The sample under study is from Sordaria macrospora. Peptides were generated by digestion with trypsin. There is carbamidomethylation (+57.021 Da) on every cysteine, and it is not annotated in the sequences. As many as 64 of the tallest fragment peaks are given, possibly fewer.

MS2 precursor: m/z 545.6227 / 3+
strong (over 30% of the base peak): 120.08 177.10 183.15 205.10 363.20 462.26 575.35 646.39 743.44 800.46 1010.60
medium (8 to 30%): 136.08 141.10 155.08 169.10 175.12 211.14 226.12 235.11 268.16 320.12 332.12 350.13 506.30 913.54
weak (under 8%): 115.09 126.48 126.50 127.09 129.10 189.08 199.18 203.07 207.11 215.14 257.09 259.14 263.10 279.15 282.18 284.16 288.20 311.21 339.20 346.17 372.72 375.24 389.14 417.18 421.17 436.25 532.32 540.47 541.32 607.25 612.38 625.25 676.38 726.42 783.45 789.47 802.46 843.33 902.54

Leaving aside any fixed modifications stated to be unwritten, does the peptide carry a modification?
No, none.

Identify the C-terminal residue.
The residue is arginine (R).

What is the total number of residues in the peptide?
16 residues in total.

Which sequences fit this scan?
GFDSFAPLGPALVSTR
Estimated confidence: very high, 99%

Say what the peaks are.
- y1, 175.12
- y3, 363.20
- y4, 462.26
- y5, 575.35
- y6, 646.39
- y7, 743.44
- y8, 800.46
- y9, 913.54
- y10, 1010.60
- y11 2+, 541.32
- b2, 205.10
- b3, 320.12
- b6, 625.25
- y2-NH3, 259.14
- y3-NH3, 346.17
- y11-H2O 2+, 532.32
- b4-H2O, 389.14
- b6-H2O, 607.25
- a2, 177.10
- int GP-CO, 127.09
- int AP-CO, 141.10
- int GP, 155.08
- int AP, 169.10
- int PL-CO, 183.15
- int ST, 189.08
- int DS, 203.07
- int SF-CO, 207.11
- int PL, 211.14
- int GPA, 226.12
- int SF, 235.11
- int FD, 263.10
- int PLG, 268.16
- int APL, 282.18
- int FDS-H2O, 332.12
- int APLG, 339.20
- int FDS, 350.13
- int DSFA, 421.17
- int PLGPA, 436.25
- immonium F, 120.08

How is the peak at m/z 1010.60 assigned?
At m/z 1010.60: y10, corresponding to the last 10 residues (PLGPALVSTR), charge 1+.

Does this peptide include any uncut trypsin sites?
Zero.